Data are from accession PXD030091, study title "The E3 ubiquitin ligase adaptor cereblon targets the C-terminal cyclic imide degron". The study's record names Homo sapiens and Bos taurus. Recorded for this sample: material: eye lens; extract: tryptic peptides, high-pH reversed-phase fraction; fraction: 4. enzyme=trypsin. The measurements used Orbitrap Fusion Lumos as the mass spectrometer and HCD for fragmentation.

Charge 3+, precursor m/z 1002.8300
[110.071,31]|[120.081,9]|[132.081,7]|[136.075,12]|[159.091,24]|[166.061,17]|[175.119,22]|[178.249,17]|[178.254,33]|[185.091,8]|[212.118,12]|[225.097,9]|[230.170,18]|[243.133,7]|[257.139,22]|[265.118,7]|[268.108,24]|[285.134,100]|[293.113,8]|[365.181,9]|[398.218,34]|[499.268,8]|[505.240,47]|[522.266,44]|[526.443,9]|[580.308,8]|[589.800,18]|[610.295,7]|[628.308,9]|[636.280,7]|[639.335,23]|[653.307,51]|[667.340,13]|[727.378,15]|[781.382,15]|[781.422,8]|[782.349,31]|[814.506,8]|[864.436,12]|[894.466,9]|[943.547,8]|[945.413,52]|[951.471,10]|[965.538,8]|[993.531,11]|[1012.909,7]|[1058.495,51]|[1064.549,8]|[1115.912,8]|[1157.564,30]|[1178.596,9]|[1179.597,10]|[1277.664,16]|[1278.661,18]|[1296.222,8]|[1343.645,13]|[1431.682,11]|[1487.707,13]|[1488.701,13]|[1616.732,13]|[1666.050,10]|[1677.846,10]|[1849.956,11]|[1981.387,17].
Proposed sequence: FHLTEVHSLNVLEGSWVLYEMPSYR
Probability: 0.99
Other contenders: none found
Modifications: none
Precursor error: -2.1 ppm
Bonds covered: 20 of 24
Observed mass: 3005.468 Da
Ion assignments: b2 = 285.134; y7 = 945.413; y5 = 653.307; y8 = 1058.495; y4-NH3 = 505.240; y4 = 522.266; b3 = 398.218; Imm-H = 110.071; y6 = 782.349; y9 = 1157.564; Imm-W = 159.091; b11++ = 639.335; a2 = 257.139; y1 = 175.119; b11 iso1 = 1278.661; b10++ = 589.800; b11 = 1277.664; b6 = 727.378; y12 iso1 = 1488.701; y13 = 1616.732; y10 = 1343.645; y12 = 1487.707; Imm-Y = 136.075; b7 = 864.436; b10 iso1 = 1179.597; b8 = 951.471; Imm-F = 120.081; b10 = 1178.596; b5 = 628.308; internal-HS = 225.097; internal-YE = 293.113; b9 = 1064.549; b4 = 499.268; internal-PS = 185.091; y5-NH3 = 636.280; b5-H2O = 610.295; internal-YE-CO = 265.118; internal-LE = 243.133